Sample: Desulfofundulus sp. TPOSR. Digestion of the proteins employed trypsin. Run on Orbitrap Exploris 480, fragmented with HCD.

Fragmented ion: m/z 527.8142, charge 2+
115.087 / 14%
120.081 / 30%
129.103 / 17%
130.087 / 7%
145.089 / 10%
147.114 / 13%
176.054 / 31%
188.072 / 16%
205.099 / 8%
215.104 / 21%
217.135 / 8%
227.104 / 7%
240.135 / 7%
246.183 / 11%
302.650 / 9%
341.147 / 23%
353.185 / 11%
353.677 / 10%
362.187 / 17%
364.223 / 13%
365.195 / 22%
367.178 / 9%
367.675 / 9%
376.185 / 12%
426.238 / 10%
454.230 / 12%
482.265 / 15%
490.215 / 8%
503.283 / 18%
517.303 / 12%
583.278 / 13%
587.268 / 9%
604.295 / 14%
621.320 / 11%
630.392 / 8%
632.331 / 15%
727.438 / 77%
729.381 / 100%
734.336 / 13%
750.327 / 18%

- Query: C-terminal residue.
  K, that is, lysine.

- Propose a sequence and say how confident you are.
  * VDIPLVGDVK	confident, 99%

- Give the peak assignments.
  - y1-H2O, 129.103
- y1-NH3, 130.087
- y1, 147.114
- b2, 215.104
- y2, 246.183
- y7^2+, 364.223
- internal PLVGD, 482.265
- y5, 517.303
- y6, 630.392
- y7, 727.438

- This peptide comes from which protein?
  Acetolactate synthase (SAMN02745219_01104, A0A1M6E5E3, Desulfofundulus thermosubterraneus), residues 312 to 321; number of other genes with the same peptide: 1.